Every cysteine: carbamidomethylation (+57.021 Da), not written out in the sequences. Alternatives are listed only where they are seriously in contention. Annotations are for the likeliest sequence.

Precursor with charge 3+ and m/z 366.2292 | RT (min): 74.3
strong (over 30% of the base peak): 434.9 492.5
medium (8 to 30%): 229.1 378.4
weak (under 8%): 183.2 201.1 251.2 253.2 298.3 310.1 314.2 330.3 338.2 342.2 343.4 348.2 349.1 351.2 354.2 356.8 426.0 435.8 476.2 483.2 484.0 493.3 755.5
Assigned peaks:
378.4  y6++
434.9  y7++
492.5  y8++
229.1  b2+
483.2  y8-H2O++
201.1  a2+
Proposed peptides:
#1 IDIPLRIEK (0.99)
Modifications: none | Formula: C50H89N13O14 | Theoretical neutral mass: 1095.6652 Da | Precursor mass error: +0.5 ppm | Explained intensity: 85% | Bond coverage: 3 of 8 | Protein: Serine/threonine-protein kinase PrkC (prkC, A6QGC0) | Position in protein: 631-639 | Species: Staphylococcus aureus

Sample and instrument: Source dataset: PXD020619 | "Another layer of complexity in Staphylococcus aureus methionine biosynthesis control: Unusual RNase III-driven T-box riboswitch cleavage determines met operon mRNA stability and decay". The sample derives from Staphylococcus aureus subsp. aureus str. Newman. Sample conditions: strain: Newman; material: cells; medium: chemically defined medium without methionine; treatment: methionine addition after methionine deprivation; dose: 10 mM methionine; time: 60 min after methionine addition; method: Orbitrap Elite, label-free. The digestion used trypsin. The peptide ions were fragmented by CID. Fragment tolerance: 0.5 m/z.